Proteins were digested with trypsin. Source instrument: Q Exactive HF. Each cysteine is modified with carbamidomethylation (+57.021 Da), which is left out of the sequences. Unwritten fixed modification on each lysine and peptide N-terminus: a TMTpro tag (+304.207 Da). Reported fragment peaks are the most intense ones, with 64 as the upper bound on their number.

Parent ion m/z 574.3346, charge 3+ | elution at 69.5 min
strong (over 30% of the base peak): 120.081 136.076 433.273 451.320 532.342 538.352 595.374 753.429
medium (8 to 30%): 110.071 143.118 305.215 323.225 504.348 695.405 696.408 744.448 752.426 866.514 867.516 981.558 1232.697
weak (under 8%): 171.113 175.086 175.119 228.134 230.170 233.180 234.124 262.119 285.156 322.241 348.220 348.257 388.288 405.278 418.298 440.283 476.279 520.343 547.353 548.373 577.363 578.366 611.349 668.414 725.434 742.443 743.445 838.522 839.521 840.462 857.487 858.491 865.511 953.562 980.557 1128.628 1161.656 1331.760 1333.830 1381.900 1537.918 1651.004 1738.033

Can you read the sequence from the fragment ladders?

The precursor has m/z 574.3346 and charge 3+, which gives a neutral mass of 1719.982 Da.

y series, C-terminal end first, starting from the mass of water plus a proton (19.018):
y1 451.320: +432.302 = K(+304.21)
y2 538.352: +87.032 = S
y3 595.374: +57.022 = G
y4 742.443: +147.069 = F
What remains between the final y ion and the whole peptide (MH+)? 978.55 = unidentified residues

b ions: N-terminus first, starting mass one proton (1.007):
b1 433.273: +432.266 = Q with the terminal +304.21
b2 532.342: +99.069 = V
b3 695.405: +163.063 = Y
b4 752.426: +57.021 = G
b5 865.511: +113.085 = L/I

Joining the ladders at b 865.511 and y 742.443: 114.04 = N

The peptide that matches is QVYGLNFGSK, with a calculated mass of 1719.981 Da. These steps cannot tell L from I.

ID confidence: 99%
Peak identities: 120.081 (immonium F), 136.076 (immonium Y), 143.118 (internal-GL-CO), 171.113 (internal-GL), 228.134 (internal-LN), 234.124 (internal-NF-CO), 262.119 (internal-NF), 285.156 (internal-GLN), 305.215 (whole tag), 405.278 (a1), 433.273 (b1), 451.320 (y1), 476.279 (y6-H2O²⁺), 504.348 (a2), 520.343 (y2-H2O), 532.342 (b2), 538.352 (y2), 577.363 (y3-H2O), 595.374 (y3), 695.405 (b3), 742.443 (y4), 752.426 (b4), 865.511 (b5)